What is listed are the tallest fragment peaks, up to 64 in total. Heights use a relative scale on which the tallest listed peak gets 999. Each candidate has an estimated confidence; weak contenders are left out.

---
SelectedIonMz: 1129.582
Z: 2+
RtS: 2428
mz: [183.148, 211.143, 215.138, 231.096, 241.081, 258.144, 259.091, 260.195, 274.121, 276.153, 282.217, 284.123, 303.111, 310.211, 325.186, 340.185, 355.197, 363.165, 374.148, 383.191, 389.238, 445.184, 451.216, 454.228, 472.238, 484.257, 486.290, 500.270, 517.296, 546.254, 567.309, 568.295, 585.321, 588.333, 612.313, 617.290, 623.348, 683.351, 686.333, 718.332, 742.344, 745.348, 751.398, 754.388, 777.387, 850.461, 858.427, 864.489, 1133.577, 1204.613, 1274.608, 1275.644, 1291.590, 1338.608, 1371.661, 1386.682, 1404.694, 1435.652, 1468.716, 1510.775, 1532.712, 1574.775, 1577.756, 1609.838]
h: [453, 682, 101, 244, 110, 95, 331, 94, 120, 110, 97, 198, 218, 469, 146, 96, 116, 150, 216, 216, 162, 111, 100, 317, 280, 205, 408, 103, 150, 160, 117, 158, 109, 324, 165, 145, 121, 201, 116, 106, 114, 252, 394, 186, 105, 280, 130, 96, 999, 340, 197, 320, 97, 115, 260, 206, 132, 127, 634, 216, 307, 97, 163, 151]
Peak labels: [(260.195, "y2 +IK"), (389.238, "y3 +E"), (486.290, "y4 +P"), (623.348, "y5 +H"), (864.489, "y7 +IQ"), (1574.775, "y13"), (472.238, "b5"), (585.321, "b6 +I"), (1510.775, "y13-CH4SO"), (325.186, "b4-H2O"), (454.228, "b5-H2O"), (567.309, "b6-H2O")]
Top candidate: AGITEIVSAM(+15.99)EYLIQHPEIK [probable]
Theoretical neutral mass: 2257.1664 Da | Matched intensity: 16% | Bond coverage: 8 of 19 | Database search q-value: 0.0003 | Protein's organism: Flavobacterium johnsoniae | Precursor neutral mass: 2257.149 Da | Residues the ladder does not order: A1-E5, S8-L13, I14-Q15, I19-K20

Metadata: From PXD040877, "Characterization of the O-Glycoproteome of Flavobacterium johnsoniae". The origin of the sample is Flavobacterium johnsoniae UW101. Sample conditions: strain: UW101; material: soluble fraction; extract: SDS-PAGE gel bands, trypsin digest. Proteolysis was carried out with trypsin. The instrument in this experiment was Orbitrap Fusion Lumos.